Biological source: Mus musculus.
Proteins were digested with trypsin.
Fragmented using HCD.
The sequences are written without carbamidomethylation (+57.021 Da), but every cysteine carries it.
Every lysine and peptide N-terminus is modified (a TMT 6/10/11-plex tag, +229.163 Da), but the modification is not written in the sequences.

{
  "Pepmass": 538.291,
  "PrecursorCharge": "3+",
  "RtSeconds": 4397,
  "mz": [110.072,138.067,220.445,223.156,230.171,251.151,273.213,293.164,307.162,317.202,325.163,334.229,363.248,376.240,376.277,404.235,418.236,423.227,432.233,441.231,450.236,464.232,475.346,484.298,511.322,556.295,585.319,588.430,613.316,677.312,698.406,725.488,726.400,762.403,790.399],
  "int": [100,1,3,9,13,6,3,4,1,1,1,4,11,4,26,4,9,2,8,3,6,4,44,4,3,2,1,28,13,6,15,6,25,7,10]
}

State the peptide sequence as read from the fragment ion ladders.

A precursor at m/z 538.291 with charge 3+ means a neutral mass of 1611.851 Da.

Take water plus a proton (19.018) as the start and read the y series from the C-terminus:
y1 376.277: +357.259 = K(+229.16)
y2 475.346: +99.069 = V
y3 588.430: +113.084 = L/I
y4 725.488: +137.058 = H
From the final y ion to the whole peptide (MH+): 887.37 = residues not identified by this step

For the b series, read from the N-terminus and start from a proton (1.007):
b1 317.202: +316.195 = S with the terminal +229.16
b2 404.235: +87.033 = S

Across the two ladders, b 404.235 to the complement of y 725.488: 484.14 = residues not identified by this step

Together the steps give SS(484.14 Da)HLVK, with each open stretch written as its mass. L = Leu or Ile.

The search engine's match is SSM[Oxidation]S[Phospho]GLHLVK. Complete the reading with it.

M[Oxidation]S[Phospho]GL weighs 484.139, for the gap of 484.14.
Total: 1611.846 Da calculated, 1611.851 Da from the precursor.

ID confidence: 0.95
Assigned peaks: 110.07 is immonium H; 223.16 is int. LH-CO; 230.17 is tag ion; 251.15 is int. LH; 317.20 is b1; 363.25 is y4(2+); 376.24 is a2; 376.28 is y1; 404.24 is b2; 464.23 is b7-H3PO4(2+); 475.35 is y2; 588.43 is y3; 677.31 is b5-H3PO4; 725.49 is y4; 790.40 is b6-H3PO4